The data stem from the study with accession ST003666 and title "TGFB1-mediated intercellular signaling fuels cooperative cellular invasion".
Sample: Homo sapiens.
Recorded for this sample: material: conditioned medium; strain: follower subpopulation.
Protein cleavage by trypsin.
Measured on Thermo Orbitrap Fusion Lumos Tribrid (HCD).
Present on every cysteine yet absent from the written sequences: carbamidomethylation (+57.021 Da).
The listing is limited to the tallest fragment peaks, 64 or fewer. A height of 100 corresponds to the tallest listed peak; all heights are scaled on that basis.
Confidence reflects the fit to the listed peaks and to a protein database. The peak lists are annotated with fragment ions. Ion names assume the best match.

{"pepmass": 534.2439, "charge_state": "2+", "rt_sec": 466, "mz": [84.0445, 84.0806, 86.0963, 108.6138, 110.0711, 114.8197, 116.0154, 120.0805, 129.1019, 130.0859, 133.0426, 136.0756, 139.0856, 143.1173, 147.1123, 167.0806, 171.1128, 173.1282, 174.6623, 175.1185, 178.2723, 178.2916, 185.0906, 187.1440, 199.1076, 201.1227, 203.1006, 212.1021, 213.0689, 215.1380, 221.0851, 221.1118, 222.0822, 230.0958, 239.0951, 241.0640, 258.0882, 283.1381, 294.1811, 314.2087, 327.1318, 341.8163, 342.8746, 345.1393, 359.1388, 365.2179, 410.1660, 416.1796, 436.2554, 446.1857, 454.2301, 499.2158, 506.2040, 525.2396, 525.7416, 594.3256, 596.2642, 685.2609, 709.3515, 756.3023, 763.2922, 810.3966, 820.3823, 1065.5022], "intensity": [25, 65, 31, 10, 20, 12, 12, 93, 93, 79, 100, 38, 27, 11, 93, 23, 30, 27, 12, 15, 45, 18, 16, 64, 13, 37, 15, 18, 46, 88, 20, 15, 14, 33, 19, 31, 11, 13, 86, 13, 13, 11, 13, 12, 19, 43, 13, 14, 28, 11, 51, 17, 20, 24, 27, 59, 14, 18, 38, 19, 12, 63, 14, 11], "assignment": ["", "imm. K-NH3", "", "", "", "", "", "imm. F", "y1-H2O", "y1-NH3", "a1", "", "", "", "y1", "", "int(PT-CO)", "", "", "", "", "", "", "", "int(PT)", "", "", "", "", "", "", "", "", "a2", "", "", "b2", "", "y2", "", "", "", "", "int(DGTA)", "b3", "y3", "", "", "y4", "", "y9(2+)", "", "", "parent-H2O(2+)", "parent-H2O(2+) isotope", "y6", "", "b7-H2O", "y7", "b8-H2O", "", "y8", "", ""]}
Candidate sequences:
1. CPTDGTAAFK (confidence 99%)
Theoretical neutral mass: 1066.4753 Da
Precursor mass error: -2.0 ppm
Intensity explained: 55%
Backbone bonds with an ion: 8 of 9
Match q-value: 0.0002
Measured neutral mass: 1066.473 Da
Residues the ladder does not order: G5-T6